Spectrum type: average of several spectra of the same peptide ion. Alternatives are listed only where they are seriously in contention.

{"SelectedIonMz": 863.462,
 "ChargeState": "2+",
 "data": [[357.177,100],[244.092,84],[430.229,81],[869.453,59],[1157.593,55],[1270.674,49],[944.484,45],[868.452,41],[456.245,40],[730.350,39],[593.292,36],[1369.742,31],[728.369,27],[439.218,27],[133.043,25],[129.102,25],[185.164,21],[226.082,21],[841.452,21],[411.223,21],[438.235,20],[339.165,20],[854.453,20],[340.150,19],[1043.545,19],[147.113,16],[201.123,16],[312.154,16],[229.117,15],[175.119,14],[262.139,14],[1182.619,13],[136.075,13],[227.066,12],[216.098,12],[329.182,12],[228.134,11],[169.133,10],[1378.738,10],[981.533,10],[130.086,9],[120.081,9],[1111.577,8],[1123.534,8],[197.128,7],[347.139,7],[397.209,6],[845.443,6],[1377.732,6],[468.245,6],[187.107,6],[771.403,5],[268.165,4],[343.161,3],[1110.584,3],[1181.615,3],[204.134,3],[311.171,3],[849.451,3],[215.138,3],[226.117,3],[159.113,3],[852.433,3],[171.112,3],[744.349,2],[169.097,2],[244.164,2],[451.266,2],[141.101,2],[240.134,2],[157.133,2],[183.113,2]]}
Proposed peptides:
1. QDIVINVTIHYPADK: 0.99
Modified residues: none
Elemental formula: C78H124N20O24
Source protein: Dihydroneopterin triphosphate 2'-epimerase (folX, P0AC19)
Protein positions: 30-44
Taxon: Escherichia coli
Order not fixed by the main ion series: Q1-D2, T8-I9, P12-A13
Matched peaks: 129.102 y(1)-H2O, 130.086 y(1)-NH3, 136.075 Imm-Y, 141.101 internal PA-CO, 147.113 y(1), 169.097 internal PA, 183.113 internal VT-H2O, 197.128 internal TI-H2O, 201.123 internal VT, 215.138 internal TI, 216.098 a(2), 226.082 b(2)-H2O, 227.066 b(2)-NH3, 228.134 internal IN, 229.117 internal DI, 244.092 b(2), 262.139 y(2), 329.182 a(3), 339.165 b(3)-H2O, 340.150 b(3)-NH3, 357.177 b(3), 430.229 y(4), 438.235 b(4)-H2O, 439.218 b(4)-NH3, 451.266 internal VTIH, 456.245 b(4), 593.292 y(5), 730.350 y(6), 854.453 parent-H2O^2, 944.484 y(8), 1043.545 y(9), 1157.593 y(10), 1270.674 y(11), 1369.742 y(12)

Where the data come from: Organism(s): Escherichia coli. Which fragmentation method? HCD.